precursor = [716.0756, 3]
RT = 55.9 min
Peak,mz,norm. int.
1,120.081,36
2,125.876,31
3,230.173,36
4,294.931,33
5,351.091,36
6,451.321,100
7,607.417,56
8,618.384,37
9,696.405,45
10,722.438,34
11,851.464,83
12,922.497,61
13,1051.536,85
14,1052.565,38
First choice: (+304.21)-VEFGGGAELLFDGVK(+304.21)
Confidence: 0.90
Mods: a TMTpro tag on the N-terminus and a TMTpro tag on K15
Elemental formula: C87[13C]14H158N18[15N]4O28
Matched intensity: 70%
Bonds covered: 6 of 14
Taxon: Mus musculus
Order not fixed by the main ion series: V1-G6, L9-F11, G13-V14
Assignments: 451.321 -> y1 | 607.417 -> y3 | 722.438 -> y4 | 851.464 -> b6 | 922.497 -> b7 | 1051.536 -> b8 | 696.405 -> y11-H2O++ | 120.081 -> imm(F)

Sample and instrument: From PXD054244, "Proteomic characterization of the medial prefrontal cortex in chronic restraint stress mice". Sample from Mus musculus. The sample: material: medial prefrontal cortex. Protease used: trypsin. Tandem mass spectra were obtained on Orbitrap Fusion Lumos.